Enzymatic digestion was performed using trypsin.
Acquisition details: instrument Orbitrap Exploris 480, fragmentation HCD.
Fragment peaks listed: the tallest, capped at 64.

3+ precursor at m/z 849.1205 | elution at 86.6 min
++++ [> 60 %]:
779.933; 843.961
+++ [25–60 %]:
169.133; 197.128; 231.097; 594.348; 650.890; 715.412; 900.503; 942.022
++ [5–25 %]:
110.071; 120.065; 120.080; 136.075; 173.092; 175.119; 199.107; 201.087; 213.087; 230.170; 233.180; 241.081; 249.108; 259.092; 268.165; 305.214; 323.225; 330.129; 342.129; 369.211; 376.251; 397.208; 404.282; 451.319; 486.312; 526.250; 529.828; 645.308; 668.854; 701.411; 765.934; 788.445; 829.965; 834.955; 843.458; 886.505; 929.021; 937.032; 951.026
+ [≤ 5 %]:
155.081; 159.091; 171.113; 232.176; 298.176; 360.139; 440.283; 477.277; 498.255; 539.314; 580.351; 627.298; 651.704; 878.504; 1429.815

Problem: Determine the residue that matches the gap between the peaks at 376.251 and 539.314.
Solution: It works out to 163.063, which fits tyrosine (Y) (residue mass 163.063).

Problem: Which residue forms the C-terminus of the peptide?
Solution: Threonine, symbol T.

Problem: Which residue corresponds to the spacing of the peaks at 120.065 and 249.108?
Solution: For a gap of 129.043, the match is glutamate (E), with residue mass 129.043.

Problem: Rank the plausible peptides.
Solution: (+304.21)-AYK(+304.21)SELEEQLTPVAEET (prob. 99%)

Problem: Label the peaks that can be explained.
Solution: 120.065 [y1]; 249.108 [y2]; 645.308 [y6]; 376.251 [b1]; 539.314 [b2]; 486.312 [b3(2+)]; 529.828 [b4(2+)]; 594.348 [b5(2+)]; 650.890 [b6(2+)]; 1429.815 [b7]; 715.412 [b7(2+)]; 779.933 [b8(2+)]; 843.961 [b9(2+)]; 900.503 [b10(2+)]; 951.026 [b11(2+)]; 231.097 [y2-H2O]; 360.139 [y3-H2O]; 627.298 [y6-H2O]; 834.955 [b9-H2O(2+)]; 942.022 [b11-H2O(2+)]; 169.133 [internal-PV-CO]; 171.113 [internal-VA]; 173.092 [internal-AE-CO]; 197.128 [internal-PV]; 199.107 [internal-TP]; 201.087 [internal-AE]; 241.081 [internal-EE-H2O]; 259.092 [internal-EE]; 268.165 [internal-PVA]; 298.176 [internal-TPV]; 330.129 [internal-AEE]; 369.211 [internal-TPVA]; 397.208 [internal-PVAE]; 526.250 [internal-PVAEE]; 136.075 [imm. Y]; 305.214 [cleaved tag]

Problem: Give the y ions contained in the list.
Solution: y1, y2 and y6.

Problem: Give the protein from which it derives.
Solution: Apolipoprotein E (APOE, P02649), residues 91 to 107.

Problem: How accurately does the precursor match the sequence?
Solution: Against the calculated m/z of 849.1225, the error is -2.3 ppm.